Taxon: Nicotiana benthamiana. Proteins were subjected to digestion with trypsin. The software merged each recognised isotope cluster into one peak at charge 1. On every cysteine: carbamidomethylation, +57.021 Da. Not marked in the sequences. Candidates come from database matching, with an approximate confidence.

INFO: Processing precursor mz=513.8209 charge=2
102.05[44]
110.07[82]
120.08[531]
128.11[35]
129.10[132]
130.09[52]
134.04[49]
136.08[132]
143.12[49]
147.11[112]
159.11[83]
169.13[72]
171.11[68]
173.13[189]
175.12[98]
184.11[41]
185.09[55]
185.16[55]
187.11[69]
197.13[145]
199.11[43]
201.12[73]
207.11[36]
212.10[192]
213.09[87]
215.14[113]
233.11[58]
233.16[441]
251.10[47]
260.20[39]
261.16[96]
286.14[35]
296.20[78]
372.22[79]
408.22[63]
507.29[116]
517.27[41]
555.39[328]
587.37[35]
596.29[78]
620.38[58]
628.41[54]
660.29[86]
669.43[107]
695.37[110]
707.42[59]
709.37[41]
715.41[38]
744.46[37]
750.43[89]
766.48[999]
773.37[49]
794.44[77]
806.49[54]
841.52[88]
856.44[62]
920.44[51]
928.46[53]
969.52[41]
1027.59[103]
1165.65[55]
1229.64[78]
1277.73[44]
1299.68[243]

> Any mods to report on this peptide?
None to report.

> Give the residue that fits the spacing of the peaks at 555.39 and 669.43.
Measured gap 114.04 versus residue mass 114.04: a match to asparagine (N).

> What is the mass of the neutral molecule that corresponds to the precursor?
The expression (m/z − 1.00728) × 2 evaluates to 1025.627 Da.

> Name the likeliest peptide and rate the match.
1) FLPNPVVIK, probability 0.99

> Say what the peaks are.
120.08 = immonium F; 129.10 = y(1)-H2O; 130.09 = y(1)-NH3; 147.11 = y(1); 169.13 = internal-PV-CO; 184.11 = internal-PN-CO; 197.13 = internal-PV; 212.10 = internal-PN; 233.16 = a(2); 260.20 = y(2); 261.16 = b(2); 296.20 = internal-PVV; 408.22 = internal-PNPV; 507.29 = internal-PNPVV; 555.39 = y(5); 620.38 = internal-PNPVVI; 669.43 = y(6); 766.48 = y(7)

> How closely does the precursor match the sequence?
m/z calculated: 513.8210. Resulting error: -0.1 ppm.

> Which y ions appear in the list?
y1, y2, y5, y6 and y7.

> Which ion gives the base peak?
m/z 766.48: y(7), the last 7 residues (PNPVVIK), charge 1+.